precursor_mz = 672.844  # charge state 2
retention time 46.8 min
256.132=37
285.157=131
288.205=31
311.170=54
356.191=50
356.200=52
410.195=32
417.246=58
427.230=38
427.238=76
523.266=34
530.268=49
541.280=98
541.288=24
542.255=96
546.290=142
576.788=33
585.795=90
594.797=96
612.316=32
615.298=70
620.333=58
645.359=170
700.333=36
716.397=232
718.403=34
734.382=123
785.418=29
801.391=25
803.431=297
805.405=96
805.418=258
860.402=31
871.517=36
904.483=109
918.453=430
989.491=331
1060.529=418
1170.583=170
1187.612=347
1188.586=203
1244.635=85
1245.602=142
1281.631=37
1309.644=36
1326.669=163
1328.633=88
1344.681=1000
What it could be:
1) VGQAADSAVEELR 0.99
Mods: none; Calculated mass: 1343.6681 Da; Share of listed intensity explained: 64%; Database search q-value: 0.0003; Protein match: Virion protein (A0A6M4B745); Residues: 209-221; Measured neutral mass: 1343.673 Da
Fragment ions: b3 (285.16), y2 (288.21), b4 (356.19), y3 (417.25), b5 (427.23), b6 (542.26), y4 (546.29), y11-H2O 2+ (585.80), y11 2+ (594.80), y5 (645.36), b8 (700.33), y6 (716.40), y7-H2O (785.42), y7 (803.43), y8 (918.45), y9 (989.49), y10 (1060.53), y11 (1188.59), y12 (1245.60), parent (1344.68)
Looks chimeric with: TGPWVANSASTVR, 2+, precursor 673.34. Ions: b3 (256.13), b5 (541.28), b6 (612.32), y7 (734.38), y8 (805.42), y9 (904.48), y11 (1187.61), y12 (1244.64)

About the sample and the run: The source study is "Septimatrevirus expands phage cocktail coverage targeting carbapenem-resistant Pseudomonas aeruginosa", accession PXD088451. The protease used was trypsin. Instrument | timsTOF HT.